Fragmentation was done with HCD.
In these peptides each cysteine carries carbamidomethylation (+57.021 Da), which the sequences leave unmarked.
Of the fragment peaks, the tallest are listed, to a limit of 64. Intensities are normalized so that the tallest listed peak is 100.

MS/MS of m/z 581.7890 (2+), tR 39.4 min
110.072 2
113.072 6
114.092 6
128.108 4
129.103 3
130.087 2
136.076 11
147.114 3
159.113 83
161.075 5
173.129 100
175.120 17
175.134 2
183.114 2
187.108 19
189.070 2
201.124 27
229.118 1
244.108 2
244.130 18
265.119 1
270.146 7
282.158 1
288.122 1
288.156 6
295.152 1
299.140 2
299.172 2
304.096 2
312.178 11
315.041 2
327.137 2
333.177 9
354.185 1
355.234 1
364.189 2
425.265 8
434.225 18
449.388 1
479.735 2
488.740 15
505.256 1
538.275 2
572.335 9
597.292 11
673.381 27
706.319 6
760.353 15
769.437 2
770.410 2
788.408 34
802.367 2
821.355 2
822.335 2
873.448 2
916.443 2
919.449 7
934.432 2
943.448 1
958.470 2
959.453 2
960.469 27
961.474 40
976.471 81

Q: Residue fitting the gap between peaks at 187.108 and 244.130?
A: The spacing of 57.022 matches glycine (G), whose residue mass is 57.021.

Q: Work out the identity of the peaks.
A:
mz,ion
175.12,y1
312.18,y2
425.27,y3
572.34,y4
673.38,y5
788.41,y6
919.45,y7
976.47,y8
488.74,y8^2+
538.28,y9^2+
187.11,b2
244.13,b3
295.15,y2-17
959.45,y8-17
479.74,y8-18^2+
159.11,a2
161.08,int. GM-28
189.07,int. GM
304.10,int. GMD
110.07,imm(H)

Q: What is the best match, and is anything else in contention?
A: SVGMDTFIHR (99%)

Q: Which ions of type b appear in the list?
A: b2 and b3.

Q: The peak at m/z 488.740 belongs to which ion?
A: At m/z 488.740: y8^2+, corresponding to the last 8 residues (GMDTFIHR), charge 2+.

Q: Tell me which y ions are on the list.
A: y1, y2, y3, y4, y5, y6, y7, y8 and y9.

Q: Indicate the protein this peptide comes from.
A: Serine/threonine-protein kinase STK11 (STK11, Q15831), residues 19 to 28.